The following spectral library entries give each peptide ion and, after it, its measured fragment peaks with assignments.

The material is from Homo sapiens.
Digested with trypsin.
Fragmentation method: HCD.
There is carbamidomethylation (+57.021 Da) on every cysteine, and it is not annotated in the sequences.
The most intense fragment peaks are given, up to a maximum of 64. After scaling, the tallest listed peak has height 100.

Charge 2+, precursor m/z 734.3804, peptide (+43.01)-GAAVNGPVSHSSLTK
110.072, 8.42 [imm H]
120.081, 6.35
129.102, 9.77 [y1-18]
143.118, 9.08 [internal-AV-28]
147.113, 11.46 [y1]
171.112, 13.48 [internal-AV]
172.071, 31.42 [b2]
173.128, 9.96
175.119, 6.32
215.114, 6.79 [a3]
225.098, 9.72 [b3-18]
243.109, 100.00 [b3]
248.161, 8.19 [y2]
250.094, 11.02
254.150, 14.38 [internal-GPV]
262.152, 9.89
268.104, 38.62
272.160, 11.85
307.143, 13.54
324.165, 7.76 [b4-18]
342.177, 32.08 [b4]
348.157, 7.97
353.217, 10.80
367.172, 29.22
506.773, 6.84 [y10^2]
513.242, 12.62 [b6]
530.233, 8.12
548.231, 8.92
563.795, 14.98 [y11^2]
607.249, 11.36
613.333, 14.45 [y12^2]
613.765, 41.26
648.842, 6.65 [y13^2]
649.343, 7.53 [y13^2 13C]
668.304, 6.84
668.808, 7.72
672.369, 7.64 [y6]
674.330, 8.73
680.843, 10.06
702.352, 54.39
702.818, 9.14
704.365, 11.00
711.820, 8.07
712.324, 12.95
712.891, 12.12
713.372, 7.60
713.881, 8.21
724.822, 8.05
725.871, 25.27 [precursor-17^2]
759.393, 11.74 [y7]
817.382, 17.48
936.403, 12.85
948.419, 24.35
955.519, 21.14 [y9]
1012.540, 34.28 [y10]
1031.444, 8.34
1095.454, 26.73
1099.472, 31.81
1109.555, 6.67 [y11-17]
1126.584, 52.15 [y11]
1160.467, 7.42
1198.546, 11.21
1225.653, 9.05 [y12]
1226.511, 9.76
Match probability: 99%

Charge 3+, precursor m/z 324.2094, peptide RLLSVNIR
112.087, 17.25 [imm R-17]
115.087, 8.44
116.071, 8.83
120.081, 30.20
128.082, 10.56
130.097, 3.65
141.102, 6.33
155.016, 7.03
155.118, 3.56
156.113, 12.04
157.108, 24.37 [y1-18]
158.092, 19.65 [y1-17]
159.112, 14.27
166.086, 3.14
167.016, 2.67
175.119, 91.75 [y1]
183.113, 3.93
183.149, 8.31
189.086, 7.39
197.599, 11.16
199.179, 3.12 [internal-LL-28]
200.139, 25.10 [internal-NI-28]
211.143, 2.90
211.596, 3.72
214.118, 2.80 [internal-VN]
225.171, 20.30
227.175, 2.79 [internal-LL]
228.134, 7.43 [internal-NI]
235.165, 6.12
239.151, 2.52
242.198, 34.18 [a2]
250.089, 11.43
253.165, 11.96 [b2-17]
262.189, 3.94
267.116, 58.94
269.206, 2.89
270.192, 43.48 [b2]
271.173, 14.48 [y2-17]
288.203, 84.77 [y2]
298.187, 7.91
308.159, 2.86
340.130, 3.58
355.281, 32.74 [a3]
367.208, 3.49
368.194, 6.30
383.276, 34.57 [b3]
385.219, 30.64 [y3-17]
401.288, 16.76
402.245, 100.00 [y3]
405.158, 10.46
413.215, 13.06
422.186, 14.37
423.170, 10.74
425.286, 5.95
435.271, 3.42
442.313, 26.37 [a4]
452.297, 43.04 [b4-18]
470.308, 69.09 [b4]
501.316, 17.82 [y4]
541.383, 8.34
548.357, 10.22
569.253, 9.28
570.249, 6.94
588.347, 10.71 [y5]
Match probability: 99%

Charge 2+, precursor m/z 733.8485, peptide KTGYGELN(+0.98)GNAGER
101.108, 1.61 [a1]
129.102, 19.07
136.076, 1.59 [imm Y]
147.113, 2.45
175.119, 3.65 [y1]
226.155, 1.14
230.077, 11.25
230.150, 4.14 [b2]
244.166, 9.02
290.154, 1.26
309.155, 3.72
327.131, 1.52
394.246, 1.47
422.241, 5.25
571.315, 2.69
574.284, 2.32
603.283, 15.91 [y6]
610.835, 3.64
611.336, 4.75
619.840, 100.00
634.287, 4.15
636.289, 1.52 [b6]
636.381, 1.32
651.306, 5.56
669.335, 3.26
669.803, 2.93 [y13^2]
670.335, 4.34
676.856, 2.86
682.341, 1.32
690.334, 1.45
700.818, 2.83
701.307, 1.33
712.358, 1.23
716.340, 3.16
718.313, 13.67 [y7]
724.357, 3.26
724.846, 12.88 [precursor-18^2]
725.342, 13.28 [precursor-17^2]
725.847, 15.62 [precursor-17^2 13C]
749.381, 4.08 [b7]
817.440, 23.28
831.391, 7.77 [y8]
864.410, 9.73 [b8]
930.523, 1.17
960.448, 2.05 [y9]
995.507, 3.78
1017.459, 8.84 [y10]
1141.618, 15.95
1180.501, 2.64
1237.551, 10.47 [y12]
1238.528, 5.26
1320.574, 1.39 [y13-18]
1338.593, 10.02 [y13]
Match probability: 99%